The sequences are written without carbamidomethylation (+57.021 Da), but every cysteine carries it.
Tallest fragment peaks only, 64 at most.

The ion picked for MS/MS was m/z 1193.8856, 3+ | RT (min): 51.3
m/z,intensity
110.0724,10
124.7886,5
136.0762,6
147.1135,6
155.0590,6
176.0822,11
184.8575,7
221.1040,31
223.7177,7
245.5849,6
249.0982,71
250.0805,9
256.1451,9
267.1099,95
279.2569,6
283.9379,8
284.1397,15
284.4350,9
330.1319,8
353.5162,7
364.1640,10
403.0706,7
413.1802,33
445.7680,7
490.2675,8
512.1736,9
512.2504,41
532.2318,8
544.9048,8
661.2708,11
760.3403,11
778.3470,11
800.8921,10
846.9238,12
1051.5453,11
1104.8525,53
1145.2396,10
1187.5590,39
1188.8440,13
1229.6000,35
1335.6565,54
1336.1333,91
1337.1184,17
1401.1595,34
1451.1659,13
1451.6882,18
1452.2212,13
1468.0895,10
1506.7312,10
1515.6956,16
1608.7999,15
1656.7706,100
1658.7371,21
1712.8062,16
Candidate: EHPWEVMPDLYFYRDPEEIEKEEQAAAEK picked at isotope +1
Confidence in the match: very likely
Competing matches: -
Modifications: none
Monoisotopic mass: 3577.6348 Da
Intensity explained: 51%
Backbone bonds with an ion: 6 of 28
Ions assigned:
mz,ion
147.11,y1
800.89,y14++
1229.60,y20++
1401.16,y23++
1656.77,y27++
1104.85,y27+++
267.11,b2
364.16,b3
249.10,b2-H2O
532.23,b4-H2O
661.27,b5-H2O
760.34,b6-H2O
1187.56,precursor-H2O+++
256.15,internal PW-CO
284.14,internal PW
512.25,internal PWEV
110.07,imm. H
136.08,imm. Y

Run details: The specimen is from Homo sapiens. The proteins had been digested by trypsin. The fragments were produced by HCD.